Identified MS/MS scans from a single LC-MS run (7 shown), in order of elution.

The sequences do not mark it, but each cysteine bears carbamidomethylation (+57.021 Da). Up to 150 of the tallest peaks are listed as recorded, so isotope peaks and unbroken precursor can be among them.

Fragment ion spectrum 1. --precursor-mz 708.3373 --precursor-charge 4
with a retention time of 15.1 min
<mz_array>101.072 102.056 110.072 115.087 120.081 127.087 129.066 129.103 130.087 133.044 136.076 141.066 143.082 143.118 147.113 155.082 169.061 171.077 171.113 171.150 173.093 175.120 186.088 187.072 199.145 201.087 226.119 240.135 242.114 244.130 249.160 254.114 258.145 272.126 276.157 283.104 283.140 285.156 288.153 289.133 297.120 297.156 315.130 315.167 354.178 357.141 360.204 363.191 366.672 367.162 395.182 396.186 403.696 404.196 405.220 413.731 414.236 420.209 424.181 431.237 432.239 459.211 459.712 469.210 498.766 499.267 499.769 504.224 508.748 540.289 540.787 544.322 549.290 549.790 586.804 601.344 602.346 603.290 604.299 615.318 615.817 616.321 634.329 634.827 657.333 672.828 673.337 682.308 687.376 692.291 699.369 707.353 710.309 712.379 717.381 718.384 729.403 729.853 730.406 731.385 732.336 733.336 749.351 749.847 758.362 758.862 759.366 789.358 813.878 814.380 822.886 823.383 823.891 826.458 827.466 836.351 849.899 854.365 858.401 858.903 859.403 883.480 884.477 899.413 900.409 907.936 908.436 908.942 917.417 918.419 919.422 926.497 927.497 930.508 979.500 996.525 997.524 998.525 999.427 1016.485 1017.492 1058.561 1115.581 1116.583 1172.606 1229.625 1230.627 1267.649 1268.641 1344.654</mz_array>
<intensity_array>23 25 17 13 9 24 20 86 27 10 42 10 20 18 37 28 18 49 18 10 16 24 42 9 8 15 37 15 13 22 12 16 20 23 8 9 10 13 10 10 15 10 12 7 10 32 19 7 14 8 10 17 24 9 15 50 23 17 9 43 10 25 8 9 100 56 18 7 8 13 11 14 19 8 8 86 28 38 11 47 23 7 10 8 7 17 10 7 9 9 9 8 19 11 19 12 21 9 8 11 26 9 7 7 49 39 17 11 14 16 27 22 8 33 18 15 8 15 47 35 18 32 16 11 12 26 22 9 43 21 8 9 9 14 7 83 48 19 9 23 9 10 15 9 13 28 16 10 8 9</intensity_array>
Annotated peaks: 147.113 = y1+, 276.157 = y2+, 363.191 = y3+, 420.209 = y4+, 717.381 = y7+, 930.508 = y9+, 1058.561 = y11+, 1115.581 = y12+, 1172.606 = y13+, 586.804 = y13++, 1229.625 = y14+, 615.318 = y14++, 1344.654 = y15+, 672.828 = y15++, 729.853 = y16++, 758.362 = y17++, 822.886 = y18++, 907.936 = y20++, 289.133 = b2+, 504.224 = b5+, 603.290 = b6+, 732.336 = b7+, 366.672 = b7++, 789.358 = b8+, 395.182 = b8++, 917.417 = b9+, 459.211 = b9++, 1016.485 = b10+, 508.748 = b10++, 129.103 = y1-H2O+, 130.087 = y1-NH3+, 258.145 = y2-H2O+, 173.093 = y3-H2O++, 699.369 = y7-H2O+, 549.290 = y12-H2O++, 749.351 = y17-H2O++, 813.878 = y18-H2O++, 899.413 = b9-H2O+, 133.044 = a1+, 186.088 = internal GGA, 226.119 = internal SGV-H2O, 244.130 = internal SGV, 285.156 = internal GQV, 297.120 = internal EGQ-H2O, 315.130 = internal EGQ, 315.167 = internal ASGV, 101.072 = imm(Q), 102.056 = imm(E), 459.712 = b9++ 13C, 549.790 = y12-H2O++ 13C, 604.299 = b6+ 13C, 615.817 = y14++ 13C, 616.321 = y14++ 13C2, 718.384 = y7+ 13C, 733.336 = b7+ 13C, 749.847 = y17-H2O++ 13C, 758.862 = y17++ 13C, 759.366 = y17++ 13C2, 814.380 = y18-H2O++ 13C, 823.383 = y18++ 13C, 823.891 = y18++ 13C2, 900.409 = b9-H2O+ 13C, 908.436 = y20++ 13C, 908.942 = y20++ 13C2, 918.419 = b9+ 13C, 919.422 = b9+ 13C2, 1017.492 = b10+ 13C, 1116.583 = y12+ 13C, 1230.627 = y14+ 13C
Leading candidate: CKASGVEGQVVAEGNDGGGGAGRPSLGSEK
Match probability: 99%

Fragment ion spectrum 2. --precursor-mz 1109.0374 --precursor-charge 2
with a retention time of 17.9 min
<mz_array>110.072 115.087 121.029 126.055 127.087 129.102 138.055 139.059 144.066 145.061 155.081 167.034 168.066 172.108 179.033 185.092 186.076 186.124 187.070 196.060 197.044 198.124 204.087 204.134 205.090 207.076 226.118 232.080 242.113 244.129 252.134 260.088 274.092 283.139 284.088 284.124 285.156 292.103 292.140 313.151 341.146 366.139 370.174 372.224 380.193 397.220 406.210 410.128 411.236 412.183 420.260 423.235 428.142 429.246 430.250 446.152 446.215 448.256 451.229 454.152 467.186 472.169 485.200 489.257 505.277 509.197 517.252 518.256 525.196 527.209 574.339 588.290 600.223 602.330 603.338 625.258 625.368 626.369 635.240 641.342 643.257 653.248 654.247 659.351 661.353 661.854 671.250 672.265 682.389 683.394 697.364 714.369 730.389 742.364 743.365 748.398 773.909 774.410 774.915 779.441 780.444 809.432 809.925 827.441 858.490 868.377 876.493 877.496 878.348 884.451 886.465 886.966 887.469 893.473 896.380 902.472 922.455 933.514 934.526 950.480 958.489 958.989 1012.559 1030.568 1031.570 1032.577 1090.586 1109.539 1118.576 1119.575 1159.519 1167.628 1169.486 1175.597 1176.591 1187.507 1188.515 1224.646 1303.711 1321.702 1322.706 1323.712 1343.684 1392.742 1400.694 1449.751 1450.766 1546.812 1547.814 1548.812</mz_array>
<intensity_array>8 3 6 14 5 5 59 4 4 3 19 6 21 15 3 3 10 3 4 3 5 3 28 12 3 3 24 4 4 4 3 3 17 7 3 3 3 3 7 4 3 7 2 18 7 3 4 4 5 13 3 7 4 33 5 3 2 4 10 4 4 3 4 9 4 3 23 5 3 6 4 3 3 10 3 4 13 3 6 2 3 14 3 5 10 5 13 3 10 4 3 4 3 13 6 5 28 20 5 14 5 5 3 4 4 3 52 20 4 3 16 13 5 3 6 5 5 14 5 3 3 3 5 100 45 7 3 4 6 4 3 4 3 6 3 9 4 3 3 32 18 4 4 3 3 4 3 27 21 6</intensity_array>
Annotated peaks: 204.134 = y2+, 372.224 = y4+, 429.246 = y5+, 625.368 = y7+, 682.389 = y8+, 779.441 = y9+, 876.493 = y10+, 933.514 = y11+, 1030.568 = y12+, 1167.628 = y13+, 1224.646 = y14+, 1321.702 = y15+, 661.353 = y15++, 1392.742 = y16+, 1449.751 = y17+, 1546.812 = y18+, 773.909 = y18++, 809.432 = y19++, 886.465 = y21++, 958.489 = y23++, 187.070 = b2+, 446.152 = b5+, 600.223 = b7+, 896.380 = b11+, 1187.507 = b14+, 129.102 = y1-H2O+, 186.124 = y2-H2O+, 284.088 = b3-H2O+, 428.142 = b5-H2O+, 525.196 = b6-H2O+, 653.248 = b8-H2O+, 1169.486 = b14-H2O+, 868.377 = a11+, 1159.519 = a14+, 127.087 = internal PG-CO, 145.061 = internal GS, 155.081 = internal PG, 185.092 = internal SP, 226.118 = internal PGA, 242.113 = internal GSP, 252.134 = internal PGP, 260.088 = internal N[Deamidated]GS, 283.139 = internal GAPG, 292.140 = internal PGH, 313.151 = internal SPGA, 380.193 = internal PGAPG, 406.210 = internal PGPPG, 446.215 = internal PGHPG, 448.256 = internal PPGPV, 451.229 = internal PGAPGA, 505.277 = internal PPGPVG, 517.252 = internal PGAPGH, 110.072 = imm(H), 430.250 = y5+ 13C, 518.256 = internal PGAPGH 13C, 626.369 = y7+ 13C, 654.247 = b8-H2O+ 13C, 661.854 = y15++ 13C, 683.394 = y8+ 13C, 774.410 = y18++ 13C, 774.915 = y18++ 13C2, 780.444 = y9+ 13C, 877.496 = y10+ 13C, 886.966 = y21++ 13C, 887.469 = y21++ 13C2, 934.526 = y11+ 13C, 958.989 = y23++ 13C, 1031.570 = y12+ 13C, 1032.577 = y12+ 13C2, 1188.515 = b14+ 13C, 1322.706 = y15+ 13C, 1323.712 = y15+ 13C2, 1450.766 = y17+ 13C, 1547.814 = y18+ 13C, 1548.812 = y18+ 13C2
Leading candidate: GEN[Deamidated]GSPGAPGAPGHPGPPGPVGPAGK
Match probability: 99%

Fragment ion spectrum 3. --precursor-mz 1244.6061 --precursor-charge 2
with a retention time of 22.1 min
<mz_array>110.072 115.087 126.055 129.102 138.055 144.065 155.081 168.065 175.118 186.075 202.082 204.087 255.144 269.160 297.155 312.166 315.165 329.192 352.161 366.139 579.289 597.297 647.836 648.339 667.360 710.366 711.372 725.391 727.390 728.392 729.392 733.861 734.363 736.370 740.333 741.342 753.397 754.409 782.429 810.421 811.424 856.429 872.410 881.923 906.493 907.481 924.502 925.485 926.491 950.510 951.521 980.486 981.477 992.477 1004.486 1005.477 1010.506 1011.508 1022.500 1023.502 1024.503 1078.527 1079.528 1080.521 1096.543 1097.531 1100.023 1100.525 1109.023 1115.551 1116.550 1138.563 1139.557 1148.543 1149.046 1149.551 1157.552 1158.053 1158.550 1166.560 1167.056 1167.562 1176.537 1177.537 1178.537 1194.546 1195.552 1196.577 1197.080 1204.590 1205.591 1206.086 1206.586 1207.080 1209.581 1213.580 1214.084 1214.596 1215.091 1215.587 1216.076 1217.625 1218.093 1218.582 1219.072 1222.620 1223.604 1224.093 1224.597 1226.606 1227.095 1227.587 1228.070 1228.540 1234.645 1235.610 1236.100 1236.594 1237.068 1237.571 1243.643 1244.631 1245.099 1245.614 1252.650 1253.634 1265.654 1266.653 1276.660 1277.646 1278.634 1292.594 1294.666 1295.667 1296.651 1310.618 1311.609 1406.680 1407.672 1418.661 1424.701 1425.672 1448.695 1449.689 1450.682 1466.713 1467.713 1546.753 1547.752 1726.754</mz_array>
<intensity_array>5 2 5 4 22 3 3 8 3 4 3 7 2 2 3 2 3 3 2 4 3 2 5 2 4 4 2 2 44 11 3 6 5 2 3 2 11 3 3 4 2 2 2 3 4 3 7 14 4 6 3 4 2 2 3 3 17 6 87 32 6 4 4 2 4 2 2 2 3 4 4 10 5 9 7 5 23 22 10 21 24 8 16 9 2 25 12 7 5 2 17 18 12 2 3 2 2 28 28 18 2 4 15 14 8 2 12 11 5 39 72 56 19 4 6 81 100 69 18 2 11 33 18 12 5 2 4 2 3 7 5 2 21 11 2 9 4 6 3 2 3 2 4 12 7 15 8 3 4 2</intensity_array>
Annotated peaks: 175.118 = y1+, 329.192 = y3+, 727.390 = y7+, 856.429 = y8+, 1010.506 = y10+, 1294.666 = y13+, 647.836 = y13++, 1466.713 = y15+, 733.861 = y15++, 597.297 = b8+, 753.397 = b9+, 810.421 = b10+, 907.481 = b11+, 1022.500 = b12+, 1079.528 = b13+, 1194.546 = b14+, 1109.023 = b25++, 1157.552 = b26++, 255.144 = y2-NH3+, 312.166 = y3-NH3+, 710.366 = y7-NH3+, 1276.660 = y13-H2O+, 1277.646 = y13-NH3+, 1448.695 = y15-H2O+, 1449.689 = y15-NH3+, 352.161 = b5-H2O+, 579.289 = b8-H2O+, 736.370 = b9-NH3+, 1004.486 = b12-H2O+, 1005.477 = b12-NH3+, 1176.537 = b14-H2O+, 872.410 = b20-H2O++, 1100.023 = b25-H2O++, 1148.543 = b26-H2O++, 782.429 = a10+, 1235.610 = parent-H2O++, 155.081 = internal GP, 648.339 = y13++ 13C, 711.372 = y7-NH3+ 13C, 728.392 = y7+ 13C, 729.392 = y7+ 13C2, 734.363 = y15++ 13C, 811.424 = b10+ 13C, 1011.508 = y10+ 13C, 1023.502 = b12+ 13C, 1024.503 = b12+ 13C2, 1100.525 = b25-H2O++ 13C, 1149.046 = b26-H2O++ 13C, 1149.551 = b26-H2O++ 13C2, 1158.053 = b26++ 13C, 1158.550 = b26++ 13C2, 1177.537 = b14-H2O+ 13C, 1178.537 = b14-H2O+ 13C2, 1195.552 = b14+ 13C, 1295.667 = y13+ 13C, 1450.682 = y15-NH3+ 13C, 1467.713 = y15+ 13C
Leading candidate: GASGPAGVRGPN[Deamidated]GDAGRPGEPGLMGPR
Match probability: 99%

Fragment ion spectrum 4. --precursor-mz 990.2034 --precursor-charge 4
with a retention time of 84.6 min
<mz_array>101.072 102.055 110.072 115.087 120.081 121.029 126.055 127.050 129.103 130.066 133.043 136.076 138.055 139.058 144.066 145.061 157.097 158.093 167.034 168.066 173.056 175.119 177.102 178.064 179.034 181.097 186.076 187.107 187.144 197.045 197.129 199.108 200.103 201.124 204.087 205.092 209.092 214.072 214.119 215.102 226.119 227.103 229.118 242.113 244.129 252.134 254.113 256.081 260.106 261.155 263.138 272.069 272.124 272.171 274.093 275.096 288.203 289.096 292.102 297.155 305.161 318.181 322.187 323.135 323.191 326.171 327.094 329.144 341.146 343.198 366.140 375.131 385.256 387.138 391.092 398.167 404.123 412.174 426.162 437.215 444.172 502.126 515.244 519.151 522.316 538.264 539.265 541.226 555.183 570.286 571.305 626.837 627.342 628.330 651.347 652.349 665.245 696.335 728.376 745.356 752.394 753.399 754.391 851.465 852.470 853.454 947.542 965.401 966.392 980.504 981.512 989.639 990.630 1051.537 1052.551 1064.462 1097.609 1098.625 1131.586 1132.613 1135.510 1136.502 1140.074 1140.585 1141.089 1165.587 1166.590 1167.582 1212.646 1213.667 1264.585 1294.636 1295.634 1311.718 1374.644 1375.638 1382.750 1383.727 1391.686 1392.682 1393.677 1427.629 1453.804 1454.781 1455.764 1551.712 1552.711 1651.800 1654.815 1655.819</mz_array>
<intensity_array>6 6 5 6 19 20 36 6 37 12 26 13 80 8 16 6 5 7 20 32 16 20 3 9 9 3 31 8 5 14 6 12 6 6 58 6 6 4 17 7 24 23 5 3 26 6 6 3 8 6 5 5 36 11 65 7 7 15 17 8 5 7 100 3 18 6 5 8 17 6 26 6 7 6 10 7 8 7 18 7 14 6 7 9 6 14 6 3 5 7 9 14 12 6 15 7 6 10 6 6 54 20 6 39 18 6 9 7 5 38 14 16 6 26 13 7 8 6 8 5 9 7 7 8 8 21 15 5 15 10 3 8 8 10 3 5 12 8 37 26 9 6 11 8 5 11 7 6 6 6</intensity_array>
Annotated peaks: 175.119 = y1+, 322.187 = y2+, 437.215 = y3+, 538.264 = y4+, 651.347 = y5+, 752.394 = y6+, 851.465 = y7+, 980.504 = y8+, 1051.537 = y9+, 1165.587 = y10+, 1294.636 = y11+, 1391.686 = y12+, 1551.712 = y13+, 173.056 = b2+, 272.124 = b3+, 329.144 = b4+, 444.172 = b5+, 158.093 = y1-NH3+, 305.161 = y2-NH3+, 1374.644 = y12-NH3+, 254.113 = b3-H2O+, 426.162 = b5-H2O+, 145.061 = a2+, 244.129 = a3+, 214.119 = internal GVG, 323.135 = internal PEN-H2O, 341.146 = internal PEN, 343.198 = internal DKV, 375.131 = internal DVC, 404.123 = internal CQD, 519.151 = internal CQDD, 541.226 = internal PENAE, 101.072 = imm(Q), 102.055 = imm(E), 120.081 = imm(F), 133.043 = imm(C(cam)), 323.191 = y2+ 13C, 539.265 = y4+ 13C, 652.349 = y5+ 13C, 753.399 = y6+ 13C, 852.470 = y7+ 13C, 981.512 = y8+ 13C, 1166.590 = y10+ 13C, 1295.634 = y11+ 13C, 1375.638 = y12-NH3+ 13C, 1392.682 = y12+ 13C, 1393.677 = y12+ 13C2, 1552.711 = y13+ 13C
Leading candidate: DGVGDVCQDDFDADKVVDKIDVCPENAEVTLTDFR selected as M+1
Match probability: 90%

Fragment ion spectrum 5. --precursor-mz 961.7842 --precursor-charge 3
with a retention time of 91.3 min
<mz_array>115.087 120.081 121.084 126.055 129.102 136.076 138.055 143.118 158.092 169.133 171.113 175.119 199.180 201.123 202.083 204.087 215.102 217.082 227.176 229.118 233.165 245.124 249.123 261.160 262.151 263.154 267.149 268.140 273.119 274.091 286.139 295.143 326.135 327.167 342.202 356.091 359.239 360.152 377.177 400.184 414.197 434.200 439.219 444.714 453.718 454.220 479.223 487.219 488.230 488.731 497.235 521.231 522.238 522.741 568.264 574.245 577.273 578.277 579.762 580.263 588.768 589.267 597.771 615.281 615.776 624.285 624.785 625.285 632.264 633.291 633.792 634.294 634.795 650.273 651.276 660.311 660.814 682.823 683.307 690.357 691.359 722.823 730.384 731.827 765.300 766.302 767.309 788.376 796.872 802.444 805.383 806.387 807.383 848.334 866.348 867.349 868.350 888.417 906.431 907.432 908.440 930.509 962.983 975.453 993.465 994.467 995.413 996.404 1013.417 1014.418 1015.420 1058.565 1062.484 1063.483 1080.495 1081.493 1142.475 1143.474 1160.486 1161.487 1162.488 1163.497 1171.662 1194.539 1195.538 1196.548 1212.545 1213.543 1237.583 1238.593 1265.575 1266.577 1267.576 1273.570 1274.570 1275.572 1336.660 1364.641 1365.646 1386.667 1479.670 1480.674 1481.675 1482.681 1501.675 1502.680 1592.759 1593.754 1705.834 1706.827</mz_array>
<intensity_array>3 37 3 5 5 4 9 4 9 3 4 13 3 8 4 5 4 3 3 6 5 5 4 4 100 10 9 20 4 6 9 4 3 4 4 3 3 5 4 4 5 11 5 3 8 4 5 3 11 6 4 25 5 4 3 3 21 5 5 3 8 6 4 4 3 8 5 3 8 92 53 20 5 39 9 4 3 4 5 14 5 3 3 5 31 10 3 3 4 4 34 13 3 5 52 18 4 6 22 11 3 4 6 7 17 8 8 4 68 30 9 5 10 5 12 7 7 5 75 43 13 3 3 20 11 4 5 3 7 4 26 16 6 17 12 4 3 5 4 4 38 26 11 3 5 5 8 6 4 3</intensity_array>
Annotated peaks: 175.119 = y1+, 262.151 = y2+, 377.177 = y3+, 434.200 = y4+, 521.231 = y5+, 650.273 = y6+, 765.300 = y7+, 866.348 = y8+, 1013.417 = y9+, 1160.486 = y10+, 1273.570 = y11+, 1501.675 = y13+, 1212.545 = b11+, 158.092 = y1-NH3+, 245.124 = y2-NH3+, 360.152 = y3-NH3+, 632.264 = y6-H2O+, 848.334 = y8-H2O+, 995.413 = y9-H2O+, 1142.475 = y10-H2O+, 268.140 = b2-H2O+, 577.273 = b5-H2O+, 690.357 = b6-H2O+, 805.383 = b7-H2O+, 906.431 = b8-H2O+, 453.718 = b8-H2O++, 993.465 = b9-H2O+, 497.235 = b9-H2O++, 1080.495 = b10-H2O+, 1194.539 = b11-H2O+, 597.771 = b11-H2O++, 1265.575 = b12-H2O+, 633.291 = b12-H2O++, 1364.641 = b13-H2O+, 682.823 = b13-H2O++, 1479.670 = b14-H2O+, 1592.759 = b15-H2O+, 1705.834 = b16-H2O+, 143.118 = internal AV-CO, 171.113 = internal AV, 199.180 = internal LL-CO, 201.123 = internal DL-CO, 202.083 = internal SN, 215.102 = internal VD, 217.082 = internal DT, 227.176 = internal LL, 229.118 = internal DL, 233.165 = internal LF-CO, 249.123 = internal FT, 261.160 = internal LF, 267.149 = internal FF-CO, 273.119 = internal SNA, 286.139 = internal AVD, 295.143 = internal FF, 342.202 = internal DLL, 400.184 = internal NAVD, 120.081 = imm(F), 121.084 = imm(F) 13C, 263.154 = y2+ 13C, 454.220 = b8-H2O++ 13C, 522.238 = y5+ 13C, 578.277 = b5-H2O+ 13C, 633.792 = b12-H2O++ 13C, 634.294 = b12-H2O++ 13C2, 634.795 = b12-H2O++ 13C3, 651.276 = y6+ 13C, 691.359 = b6-H2O+ 13C, 766.302 = y7+ 13C, 767.309 = y7+ 13C2, 806.387 = b7-H2O+ 13C, 807.383 = b7-H2O+ 13C2, 867.349 = y8+ 13C, 868.350 = y8+ 13C2, 907.432 = b8-H2O+ 13C, 908.440 = b8-H2O+ 13C2, 994.467 = b9-H2O+ 13C, 1014.418 = y9+ 13C, 1015.420 = y9+ 13C2, 1081.493 = b10-H2O+ 13C, 1143.474 = y10-H2O+ 13C, 1161.487 = y10+ 13C, 1162.488 = y10+ 13C2, 1163.497 = y10+ 13C3, 1195.538 = b11-H2O+ 13C, 1196.548 = b11-H2O+ 13C2, 1213.543 = b11+ 13C, 1266.577 = b12-H2O+ 13C, 1267.576 = b12-H2O+ 13C2, 1274.570 = y11+ 13C, 1275.572 = y11+ 13C2, 1365.646 = b13-H2O+ 13C, 1480.674 = b14-H2O+ 13C, 1481.675 = b14-H2O+ 13C2, 1482.681 = b14-H2O+ 13C3, 1502.680 = y13+ 13C, 1593.754 = b15-H2O+ 13C, 1706.827 = b16-H2O+ 13C
Leading candidate: Q[Deamidated]RPPDLDTSSNAVDLLFFTDESGDSR
Match probability: 95%

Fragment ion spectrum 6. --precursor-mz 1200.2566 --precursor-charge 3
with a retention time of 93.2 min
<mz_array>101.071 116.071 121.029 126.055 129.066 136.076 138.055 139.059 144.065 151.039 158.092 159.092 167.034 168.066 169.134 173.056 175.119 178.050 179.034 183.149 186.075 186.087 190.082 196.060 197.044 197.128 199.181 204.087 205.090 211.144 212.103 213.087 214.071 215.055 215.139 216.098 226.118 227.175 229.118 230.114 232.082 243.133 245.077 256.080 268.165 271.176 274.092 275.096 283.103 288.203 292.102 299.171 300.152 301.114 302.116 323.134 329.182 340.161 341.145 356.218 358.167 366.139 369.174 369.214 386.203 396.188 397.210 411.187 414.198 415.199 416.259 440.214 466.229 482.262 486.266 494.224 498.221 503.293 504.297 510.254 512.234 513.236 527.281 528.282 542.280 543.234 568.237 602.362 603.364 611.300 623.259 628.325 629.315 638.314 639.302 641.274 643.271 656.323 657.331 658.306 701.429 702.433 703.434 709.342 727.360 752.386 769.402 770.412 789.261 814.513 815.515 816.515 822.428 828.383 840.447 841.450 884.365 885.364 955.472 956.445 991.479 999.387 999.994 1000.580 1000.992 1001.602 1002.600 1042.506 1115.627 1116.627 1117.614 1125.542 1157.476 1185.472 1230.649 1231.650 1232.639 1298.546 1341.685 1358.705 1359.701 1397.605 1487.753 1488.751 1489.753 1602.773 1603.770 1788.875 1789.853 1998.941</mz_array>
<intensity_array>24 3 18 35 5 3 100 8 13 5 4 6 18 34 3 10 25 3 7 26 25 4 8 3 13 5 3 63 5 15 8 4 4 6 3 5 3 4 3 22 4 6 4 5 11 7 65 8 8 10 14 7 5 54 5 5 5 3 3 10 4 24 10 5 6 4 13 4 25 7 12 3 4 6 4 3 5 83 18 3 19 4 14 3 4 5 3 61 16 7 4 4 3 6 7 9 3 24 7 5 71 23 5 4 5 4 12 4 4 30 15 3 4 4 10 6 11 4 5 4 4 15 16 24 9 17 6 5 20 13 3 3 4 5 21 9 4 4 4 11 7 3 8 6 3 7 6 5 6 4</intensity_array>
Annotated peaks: 175.119 = y1+, 288.203 = y2+, 416.259 = y3+, 503.293 = y4+, 602.362 = y5+, 701.429 = y6+, 814.513 = y7+, 1115.627 = y9+, 1230.649 = y10+, 1358.705 = y11+, 1487.753 = y12+, 1602.773 = y13+, 999.994 = y17++, 173.056 = b2+, 301.114 = b3+, 414.198 = b4+, 527.281 = b5+, 656.323 = b6+, 769.402 = b7+, 840.447 = b8+, 955.472 = b9+, 1042.506 = b10+, 158.092 = y1-NH3+, 271.176 = y2-NH3+, 486.266 = y4-NH3+, 1341.685 = y11-NH3+, 991.479 = y17-NH3++, 283.103 = b3-H2O+, 396.188 = b4-H2O+, 510.254 = b5-NH3+, 638.314 = b6-H2O+, 639.302 = b6-NH3+, 752.386 = b7-NH3+, 822.428 = b8-H2O+, 1125.542 = b11-H2O+, 386.203 = a4+, 628.325 = a6+, 169.134 = internal VP-CO, 183.149 = internal PL-CO, 186.087 = internal GQ, 197.128 = internal VP, 199.181 = internal IL-CO, 211.144 = internal PL, 212.103 = internal TQ-H2O, 215.139 = internal LE-CO, 216.098 = internal SQ, 227.175 = internal IL, 230.114 = internal TQ, 243.133 = internal LE, 245.077 = internal ED, 268.165 = internal PLG, 299.171 = internal GQI, 329.182 = internal TQV, 356.218 = internal ILE, 397.210 = internal PLGE, 415.199 = internal DWI, 512.234 = internal PLGED, 641.274 = internal PLGEDE, 101.071 = imm(Q), 159.092 = imm(W), 302.116 = b3+ 13C, 504.297 = y4+ 13C, 513.236 = internal PLGED 13C, 528.282 = b5+ 13C, 603.364 = y5+ 13C, 657.331 = b6+ 13C, 702.433 = y6+ 13C, 703.434 = y6+ 13C2, 770.412 = b7+ 13C, 815.515 = y7+ 13C, 816.515 = y7+ 13C2, 841.450 = b8+ 13C, 1116.627 = y9+ 13C, 1231.650 = y10+ 13C, 1359.701 = y11+ 13C, 1488.751 = y12+ 13C, 1489.753 = y12+ 13C2, 1603.770 = y13+ 13C
Leading candidate: DGQILELADSTQTQVPLGEDEQDDWIVVSQLR selected as M+1
Match probability: 85%
Competing matches: anything else (confidence 15%)

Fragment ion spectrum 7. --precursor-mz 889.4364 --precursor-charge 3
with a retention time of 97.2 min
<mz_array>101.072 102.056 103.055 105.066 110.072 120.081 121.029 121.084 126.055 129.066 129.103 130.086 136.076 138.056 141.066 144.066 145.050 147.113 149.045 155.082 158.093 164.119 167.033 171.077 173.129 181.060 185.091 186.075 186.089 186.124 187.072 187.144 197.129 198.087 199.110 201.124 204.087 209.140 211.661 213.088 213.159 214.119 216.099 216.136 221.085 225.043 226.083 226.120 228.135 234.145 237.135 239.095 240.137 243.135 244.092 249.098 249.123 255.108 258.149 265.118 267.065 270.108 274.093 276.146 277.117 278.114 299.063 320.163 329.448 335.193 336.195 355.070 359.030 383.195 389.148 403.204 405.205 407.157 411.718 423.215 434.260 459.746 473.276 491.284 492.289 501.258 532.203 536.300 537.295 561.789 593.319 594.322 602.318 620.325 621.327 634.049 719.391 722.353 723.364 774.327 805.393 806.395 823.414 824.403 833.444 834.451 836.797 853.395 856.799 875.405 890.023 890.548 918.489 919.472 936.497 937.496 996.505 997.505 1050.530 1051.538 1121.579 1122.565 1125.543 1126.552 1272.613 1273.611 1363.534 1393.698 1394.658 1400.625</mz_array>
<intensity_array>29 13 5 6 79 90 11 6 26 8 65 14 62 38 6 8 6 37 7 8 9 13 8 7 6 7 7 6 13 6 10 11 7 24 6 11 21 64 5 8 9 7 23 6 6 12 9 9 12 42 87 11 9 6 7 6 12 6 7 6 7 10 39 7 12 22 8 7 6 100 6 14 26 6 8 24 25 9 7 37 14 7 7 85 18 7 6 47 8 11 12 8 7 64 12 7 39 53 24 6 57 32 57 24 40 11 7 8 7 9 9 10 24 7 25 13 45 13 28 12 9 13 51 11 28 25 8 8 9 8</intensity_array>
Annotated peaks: 147.113 = y1+, 234.145 = y2+, 335.193 = y3+, 434.260 = y4+, 491.284 = y5+, 620.325 = y6+, 719.391 = y7+, 833.444 = y8+, 996.505 = y9+, 1125.543 = y10+, 1272.613 = y11+, 237.135 = b2+, 423.215 = b3+, 536.300 = b4+, 593.319 = b5+, 722.353 = b6+, 823.414 = b7+, 936.497 = b8+, 1050.530 = b9+, 1121.579 = b10+, 1393.698 = b13+, 129.103 = y1-H2O+, 130.086 = y1-NH3+, 216.136 = y2-H2O+, 473.276 = y5-H2O+, 602.318 = y6-H2O+, 405.205 = b3-H2O+, 805.393 = b7-H2O+, 403.204 = b7-H2O++, 918.489 = b8-H2O+, 459.746 = b8-H2O++, 209.140 = a2+, 129.066 = internal AG, 158.093 = internal NA-CO, 173.129 = internal VT-CO, 186.089 = internal NA, 186.124 = internal NV-CO, 187.072 = internal GE, 198.087 = internal SQ-H2O, 201.124 = internal VT, 214.119 = internal NV, 216.099 = internal SQ, 228.135 = internal IN, 249.123 = internal FE-CO, 277.117 = internal FE, 278.114 = internal YN, 389.148 = internal EYN-H2O, 407.157 = internal EYN, 101.072 = imm(Q), 102.056 = imm(E), 110.072 = imm(H), 120.081 = imm(F), 136.076 = imm(Y), 121.084 = imm(F) 13C, 336.195 = y3+ 13C, 492.289 = y5+ 13C, 594.322 = b5+ 13C, 621.327 = y6+ 13C, 806.395 = b7-H2O+ 13C, 834.451 = y8+ 13C, 937.496 = b8+ 13C, 997.505 = y9+ 13C, 1051.538 = b9+ 13C, 1126.552 = y10+ 13C, 1273.611 = y11+ 13C
Leading candidate: HVWLGETINAGSQFEYNVEGVTSK selected as M+1
Match probability: 90%

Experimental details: The specimen is from Homo sapiens. Proteome profiling of primary human endothelial cells and fibroblasts stimulated with interleukin 1-beta, fractionated into secreted, cytoplasmic and nuclear proteins, to define cell type-specific inflammatory signatures. This dataset holds the secreted proteins (supernatant) of untreated dermal fibroblasts, in three biological replicates, each injected twice. The sample: strain: normal human dermal fibroblasts (primary); material: cell culture supernatant (secreted proteins); treatment: untreated control; method: label-free DDA, Q Exactive. Protein cleavage by trypsin. Fragment ions were generated by HCD.